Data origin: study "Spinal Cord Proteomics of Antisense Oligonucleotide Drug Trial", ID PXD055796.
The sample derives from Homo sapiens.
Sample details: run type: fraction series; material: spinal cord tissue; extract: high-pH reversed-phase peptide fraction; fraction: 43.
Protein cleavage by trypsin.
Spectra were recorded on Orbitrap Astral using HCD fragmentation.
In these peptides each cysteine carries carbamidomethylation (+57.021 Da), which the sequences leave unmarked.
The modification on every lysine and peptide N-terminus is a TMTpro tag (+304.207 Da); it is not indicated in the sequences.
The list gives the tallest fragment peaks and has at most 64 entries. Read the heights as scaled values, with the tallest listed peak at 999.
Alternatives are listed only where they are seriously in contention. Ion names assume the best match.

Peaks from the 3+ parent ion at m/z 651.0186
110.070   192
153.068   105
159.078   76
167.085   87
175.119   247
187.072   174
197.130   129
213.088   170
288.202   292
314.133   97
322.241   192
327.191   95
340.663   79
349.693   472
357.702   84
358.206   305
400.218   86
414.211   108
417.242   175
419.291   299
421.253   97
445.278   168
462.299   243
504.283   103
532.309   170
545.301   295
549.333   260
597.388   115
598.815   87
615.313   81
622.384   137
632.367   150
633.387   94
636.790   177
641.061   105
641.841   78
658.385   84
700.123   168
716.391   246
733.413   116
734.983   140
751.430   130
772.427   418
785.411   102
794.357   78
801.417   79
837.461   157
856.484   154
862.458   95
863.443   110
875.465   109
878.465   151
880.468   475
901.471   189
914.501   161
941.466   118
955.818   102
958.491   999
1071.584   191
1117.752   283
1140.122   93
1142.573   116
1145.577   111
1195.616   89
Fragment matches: y1 175.119, y2 288.202, y3 417.242, y4 545.301, y5 658.385, y6 772.427, y7 901.471, y8 958.491, y9 1071.584, b1 462.299, b2 549.333, b4 751.430, b5 880.468, y3-NH3 400.218, y8-NH3 941.466, b2-NH3 532.309, b3-H2O 632.367, b4-H2O 733.413, b5-H2O 862.458, b5-NH3 863.443, a3 622.384, int GE-CO 159.078, int GE 187.072
Best match: R(cit)STTELGENLQELR 90%
Bonds covered: 12 of 13
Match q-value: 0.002
Precursor neutral mass: 1950.034 Da
Residues whose order the peaks leave open: none